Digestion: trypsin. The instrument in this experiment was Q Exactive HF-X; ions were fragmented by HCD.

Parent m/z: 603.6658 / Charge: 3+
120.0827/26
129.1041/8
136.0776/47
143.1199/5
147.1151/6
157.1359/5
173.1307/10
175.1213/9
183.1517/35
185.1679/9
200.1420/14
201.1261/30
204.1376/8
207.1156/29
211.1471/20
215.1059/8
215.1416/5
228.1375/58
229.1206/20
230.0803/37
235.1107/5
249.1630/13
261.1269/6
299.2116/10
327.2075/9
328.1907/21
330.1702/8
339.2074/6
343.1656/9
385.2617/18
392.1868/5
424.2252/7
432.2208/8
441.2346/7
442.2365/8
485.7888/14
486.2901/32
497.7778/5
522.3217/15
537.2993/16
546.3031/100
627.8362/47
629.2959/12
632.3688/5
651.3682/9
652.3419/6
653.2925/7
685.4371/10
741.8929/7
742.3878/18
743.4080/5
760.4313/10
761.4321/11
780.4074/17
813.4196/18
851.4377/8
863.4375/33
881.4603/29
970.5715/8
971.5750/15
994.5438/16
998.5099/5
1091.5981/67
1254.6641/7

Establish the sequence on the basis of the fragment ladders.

The precursor ion (m/z 603.6658, charge 3+) has a neutral mass of 1807.976 Da.

y series from the C-terminal end, starting value H2O + H+ (19.018):
y1 175.1213: +156.1035 = R
y3 385.2617: +210.1404 = a mass that would fit L/I + P
y4 522.3217: +137.0600 = H
y5 651.3682: +129.0465 = E
y6 780.4074: +129.0392 = E
y7 881.4603: +101.0529 = T
y8 994.5438: +113.0835 = L/I
y9 1091.5981: +97.0543 = P
y10 1254.6641: +163.0660 = Y
Final y -> MH+: 554.32 = residues not identified by this step

b series, N-terminal residue first, counted from a proton (1.007):
b ion 228.1375: +227.1302 = a mass that would fit A + R, or L/I + N, or Q + V
b ion 327.2075: +99.0700 = V
b ion 442.2365: +115.0290 = D

b 442.2365 plus y 1254.6641 differs from the neutral mass plus two protons by 113.09 = L/I

These steps get as far as [gap 227.1302]VDLYPLTEEH[gap 210.1404]R, leaving the gaps open. Any L could be I.

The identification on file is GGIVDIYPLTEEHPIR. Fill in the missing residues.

The gap of 227.1302 is GGI, calculated 227.127.
The gap of 210.1404 is PI, calculated 210.137.
Its calculated mass is 1807.947 Da, and the precursor gives 1807.976.

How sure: confident
Labelled peaks: Y immonium = 136.0776, y1 = 175.1213, PL-CO internal = 183.1517, a3 = 200.1420, DI-CO internal = 201.1261, PL internal = 211.1471, VD internal = 215.1059, LT internal = 215.1416, b3 = 228.1375, DI internal = 229.1206, YP internal = 261.1269, a4 = 299.2116, b4 = 327.2075, IVD internal = 328.1907, y3 = 385.2617, DIY internal = 392.1868, b5-H2O = 424.2252, y7++ = 441.2346, b5 = 442.2365, y8++ = 497.7778, y4 = 522.3217, y9-H2O++ = 537.2993, y9++ = 546.3031, y10++ = 627.8362, y5 = 651.3682, y12++ = 741.8929, y6 = 780.4074, y7 = 881.4603, y8 = 994.5438, y9 = 1091.5981, y10 = 1254.6641